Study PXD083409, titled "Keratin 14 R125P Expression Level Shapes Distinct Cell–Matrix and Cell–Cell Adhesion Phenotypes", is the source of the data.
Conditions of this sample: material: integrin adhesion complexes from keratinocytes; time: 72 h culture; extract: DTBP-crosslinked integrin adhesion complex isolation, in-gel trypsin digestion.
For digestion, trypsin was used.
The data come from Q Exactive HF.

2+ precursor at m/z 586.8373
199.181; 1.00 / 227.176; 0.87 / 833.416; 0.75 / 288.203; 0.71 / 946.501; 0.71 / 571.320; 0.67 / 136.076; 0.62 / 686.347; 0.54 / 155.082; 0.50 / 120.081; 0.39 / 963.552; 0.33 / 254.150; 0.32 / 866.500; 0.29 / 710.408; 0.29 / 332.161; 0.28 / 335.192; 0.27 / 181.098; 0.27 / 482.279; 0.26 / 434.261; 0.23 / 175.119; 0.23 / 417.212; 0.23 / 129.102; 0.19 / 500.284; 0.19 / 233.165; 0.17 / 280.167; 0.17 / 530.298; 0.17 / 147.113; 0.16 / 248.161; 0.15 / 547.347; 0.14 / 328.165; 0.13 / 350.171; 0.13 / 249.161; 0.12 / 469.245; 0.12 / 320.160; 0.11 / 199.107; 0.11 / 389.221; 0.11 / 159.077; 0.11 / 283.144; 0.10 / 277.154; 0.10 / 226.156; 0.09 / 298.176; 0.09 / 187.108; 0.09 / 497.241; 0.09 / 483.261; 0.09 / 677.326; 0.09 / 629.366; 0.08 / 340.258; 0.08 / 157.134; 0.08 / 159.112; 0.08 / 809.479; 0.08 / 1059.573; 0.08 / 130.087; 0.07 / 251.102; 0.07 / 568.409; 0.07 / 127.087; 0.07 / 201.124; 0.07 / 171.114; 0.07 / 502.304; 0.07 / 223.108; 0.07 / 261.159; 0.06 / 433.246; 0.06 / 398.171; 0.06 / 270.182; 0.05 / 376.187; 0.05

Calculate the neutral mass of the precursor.
From (m/z − 1.00728) × 2 we get 1171.660 Da.

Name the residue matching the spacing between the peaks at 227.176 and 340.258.
It works out to 113.082, which fits leucine or isoleucine (L/I) (residue mass 113.084).

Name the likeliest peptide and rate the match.
LLLFDAPDLR
P(correct): 99%

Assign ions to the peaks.
y1 175.119, y2 288.203, y4 500.284, y5 571.320, y6 686.347, y7 833.416, y7^2 417.212, y8 946.501, y9^2 530.298, b2 227.176, b3 340.258, y4-NH3 483.261, a2 199.181, int(LF-CO) 233.165, int(LF) 261.159, int(LFD) 376.187, imm F 120.081

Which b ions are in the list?
b2 and b3.